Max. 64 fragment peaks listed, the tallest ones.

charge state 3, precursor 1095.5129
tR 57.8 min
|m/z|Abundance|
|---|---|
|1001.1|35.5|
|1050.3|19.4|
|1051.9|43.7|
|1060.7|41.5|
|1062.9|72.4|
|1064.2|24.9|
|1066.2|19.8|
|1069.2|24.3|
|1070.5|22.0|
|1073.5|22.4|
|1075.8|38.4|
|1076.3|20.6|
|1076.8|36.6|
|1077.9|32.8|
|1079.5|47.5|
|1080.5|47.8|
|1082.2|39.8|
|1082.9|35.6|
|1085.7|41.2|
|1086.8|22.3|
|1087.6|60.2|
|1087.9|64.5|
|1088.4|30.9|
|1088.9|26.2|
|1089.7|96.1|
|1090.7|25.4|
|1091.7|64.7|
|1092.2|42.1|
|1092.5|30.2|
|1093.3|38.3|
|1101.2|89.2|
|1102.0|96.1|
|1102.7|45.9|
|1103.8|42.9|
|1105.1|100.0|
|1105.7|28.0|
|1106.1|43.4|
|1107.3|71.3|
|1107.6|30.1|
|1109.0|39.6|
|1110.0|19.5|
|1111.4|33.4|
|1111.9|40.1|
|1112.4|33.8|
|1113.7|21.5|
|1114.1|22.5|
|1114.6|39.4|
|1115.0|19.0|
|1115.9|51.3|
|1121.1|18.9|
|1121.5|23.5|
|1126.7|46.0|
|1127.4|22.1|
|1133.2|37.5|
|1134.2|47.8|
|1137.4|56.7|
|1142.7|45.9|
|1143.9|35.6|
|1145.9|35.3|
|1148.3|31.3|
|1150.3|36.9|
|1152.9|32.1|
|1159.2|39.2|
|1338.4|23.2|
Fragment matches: 1089.7 (parent-18^3+), 1076.3 (b(18)^2+)
Top hit: ILFVDLDPQC(+57.02)NLTSC(+57.02)IC(+57.02)TDDELDTLWK
Match confidence: 60%

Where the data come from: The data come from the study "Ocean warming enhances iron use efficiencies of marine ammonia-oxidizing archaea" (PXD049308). The origin of the sample is Nitrosopumilus maritimus SCM1. Conditions of this sample: strain: SCM1; material: whole cells; medium: trace metal clean medium with 1 mM ammonia. Proteins were subjected to digestion with trypsin. Spectra from Orbitrap Fusion. The fragment scans are low resolution (about ±0.5 m/z).